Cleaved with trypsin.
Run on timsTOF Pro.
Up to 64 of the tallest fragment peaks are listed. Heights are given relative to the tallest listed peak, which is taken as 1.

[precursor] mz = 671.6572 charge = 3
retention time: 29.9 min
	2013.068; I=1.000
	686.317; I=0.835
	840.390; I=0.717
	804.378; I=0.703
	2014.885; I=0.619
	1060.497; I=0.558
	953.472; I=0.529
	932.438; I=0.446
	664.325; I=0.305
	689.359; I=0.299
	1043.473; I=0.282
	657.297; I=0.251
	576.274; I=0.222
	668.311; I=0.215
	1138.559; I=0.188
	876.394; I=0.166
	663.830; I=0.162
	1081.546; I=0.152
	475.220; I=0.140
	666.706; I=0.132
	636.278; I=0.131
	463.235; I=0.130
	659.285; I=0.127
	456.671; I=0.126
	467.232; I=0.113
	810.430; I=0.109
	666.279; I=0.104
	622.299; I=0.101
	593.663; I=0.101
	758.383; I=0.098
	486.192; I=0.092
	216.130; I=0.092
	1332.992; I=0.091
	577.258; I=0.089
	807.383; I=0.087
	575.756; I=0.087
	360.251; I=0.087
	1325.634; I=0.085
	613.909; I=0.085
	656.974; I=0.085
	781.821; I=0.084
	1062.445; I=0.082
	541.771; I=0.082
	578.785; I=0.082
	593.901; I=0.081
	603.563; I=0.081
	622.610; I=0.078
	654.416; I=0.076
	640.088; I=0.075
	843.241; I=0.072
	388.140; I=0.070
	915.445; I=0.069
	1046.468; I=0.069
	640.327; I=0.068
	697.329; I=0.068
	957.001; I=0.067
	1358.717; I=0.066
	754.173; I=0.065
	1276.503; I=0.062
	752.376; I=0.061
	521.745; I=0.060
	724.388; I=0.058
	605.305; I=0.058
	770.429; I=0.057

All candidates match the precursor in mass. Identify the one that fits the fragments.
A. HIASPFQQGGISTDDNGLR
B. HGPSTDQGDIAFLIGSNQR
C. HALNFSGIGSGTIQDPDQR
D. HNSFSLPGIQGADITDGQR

The answer is D.

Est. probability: 99%
Peak annotations: b6 = 686.317, b8 = 840.390, y7 = 804.378, y10 = 1060.497, b9 = 953.472, y9 = 932.438, y13^2+ = 664.325, y6 = 689.359, y10-NH3 = 1043.473, y5 = 576.274, b6-H2O = 668.311, b11 = 1138.559, b10 = 1081.546, y4 = 475.220, y11-NH3^2+ = 578.785, y10-H2O^2+ = 521.745, b12^2+ = 605.305